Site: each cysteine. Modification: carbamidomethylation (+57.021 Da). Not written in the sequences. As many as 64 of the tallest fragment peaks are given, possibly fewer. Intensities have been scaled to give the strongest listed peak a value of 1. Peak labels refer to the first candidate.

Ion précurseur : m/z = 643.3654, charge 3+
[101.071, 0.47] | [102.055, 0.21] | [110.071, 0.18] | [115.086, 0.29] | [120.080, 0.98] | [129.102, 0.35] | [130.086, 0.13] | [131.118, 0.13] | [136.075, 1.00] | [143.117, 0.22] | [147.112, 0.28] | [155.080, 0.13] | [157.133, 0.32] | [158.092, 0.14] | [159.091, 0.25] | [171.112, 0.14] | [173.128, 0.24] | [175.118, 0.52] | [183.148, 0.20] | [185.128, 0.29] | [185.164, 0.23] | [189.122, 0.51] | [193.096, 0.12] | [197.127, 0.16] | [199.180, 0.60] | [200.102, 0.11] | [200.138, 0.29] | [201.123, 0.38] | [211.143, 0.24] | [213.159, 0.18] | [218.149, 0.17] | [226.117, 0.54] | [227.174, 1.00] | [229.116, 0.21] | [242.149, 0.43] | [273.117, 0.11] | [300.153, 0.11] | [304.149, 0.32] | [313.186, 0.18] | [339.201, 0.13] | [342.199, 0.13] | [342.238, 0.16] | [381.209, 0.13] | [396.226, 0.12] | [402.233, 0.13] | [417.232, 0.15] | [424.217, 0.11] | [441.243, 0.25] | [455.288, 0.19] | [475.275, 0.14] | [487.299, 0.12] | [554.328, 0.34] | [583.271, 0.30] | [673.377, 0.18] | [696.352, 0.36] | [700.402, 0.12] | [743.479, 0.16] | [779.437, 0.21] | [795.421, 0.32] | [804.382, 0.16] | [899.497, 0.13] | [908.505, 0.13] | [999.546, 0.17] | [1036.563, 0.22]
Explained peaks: y1 +K 147.112; y2 +A 218.149; y3 +Y 381.209; y5 +SD 583.271; y6 +L 696.352; y7 +V 795.421; y8 +L 908.505; y10 +GA 1036.563; b2 +IQ 242.149; b4 +QA 441.243; b5 +L 554.328; b7 +PQ 779.437; y1-H2O 129.102; y1-NH3 130.086; y2-H2O 200.138; y2-NH3 201.123; b4-NH3 424.217; internal QAL 313.186; internal LPQ 339.201; Imm-Q 101.071; Imm-Y 136.075
ID: IQQALPQIGALVLSDYAK - confident
Modifications: none
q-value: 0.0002
Measured neutral mass: 1927.074 Da

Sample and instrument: The proteins underwent trypsin digestion. MS/MS on Q Exactive HF, fragmentation by HCD.